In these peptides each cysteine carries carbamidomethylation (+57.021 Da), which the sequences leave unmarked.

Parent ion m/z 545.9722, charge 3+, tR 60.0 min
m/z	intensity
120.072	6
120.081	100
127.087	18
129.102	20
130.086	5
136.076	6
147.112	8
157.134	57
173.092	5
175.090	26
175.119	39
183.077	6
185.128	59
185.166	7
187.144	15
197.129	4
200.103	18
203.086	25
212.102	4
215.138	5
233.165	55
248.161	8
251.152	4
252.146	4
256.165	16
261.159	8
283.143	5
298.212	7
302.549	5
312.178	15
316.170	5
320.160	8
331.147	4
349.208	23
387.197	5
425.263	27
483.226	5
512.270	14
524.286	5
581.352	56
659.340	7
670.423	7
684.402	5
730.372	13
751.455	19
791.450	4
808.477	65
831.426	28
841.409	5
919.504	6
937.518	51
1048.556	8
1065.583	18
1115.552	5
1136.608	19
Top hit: LAIAMAQEGGIGVIHR
Confidence: 0.99
Modifications: none | Chemical formula: C71H122N22O20S | Calculated mass: 1634.8926 Da | Explained intensity: 57% | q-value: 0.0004 | Protein match: Inosine-5'-monophosphate dehydrogenase (guaB, A0A1I7NJT1) | Location: 62-77 | Measured neutral mass: 1634.895 Da | Stretches of unproven order: L1-A2, A4-M5, G10-I11, G12-V13
Peak assignments:
120.072	6	?
120.081	100	?
127.087	18	?
129.102	20	?
130.086	5	?
136.076	6	?
147.112	8	?
157.134	57	a2
173.092	5	?
175.090	26	int(AM-CO)
175.119	39	y1
183.077	6	?
185.128	59	b2
185.166	7	?
187.144	15	?
197.129	4	?
200.103	18	int(AQ)
203.086	25	int(AM)
212.102	4	?
215.138	5	?
233.165	55	?
248.161	8	?
251.152	4	int(IH)
252.146	4	?
256.165	16	int(AIA)
261.159	8	?
283.143	5	?
298.212	7	b3
302.549	5	?
312.178	15	y2
316.170	5	int(IAM)
320.160	8	?
331.147	4	?
349.208	23	?
387.197	5	?
425.263	27	y3
483.226	5	?
512.270	14	?
524.286	5	y10-H2O(2+)
581.352	56	y5
659.340	7	?
670.423	7	?
684.402	5	?
730.372	13	?
751.455	19	y7
791.450	4	y8-NH3
808.477	65	y8
831.426	28	?
841.409	5	?
919.504	6	y9-H2O
937.518	51	y9
1048.556	8	y10-NH3
1065.583	18	y10
1115.552	5	?
1136.608	19	y11

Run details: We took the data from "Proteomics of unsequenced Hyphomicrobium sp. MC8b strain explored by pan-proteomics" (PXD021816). The sample material stems from Hyphomicrobium sp. MC8b. Recorded for this sample: strain: MC8b; material: cells; medium: mineral minimal medium; time: exponential phase; genome: PRJEB40967. Digestion enzyme: trypsin. The peptides were measured on Q Exactive HF.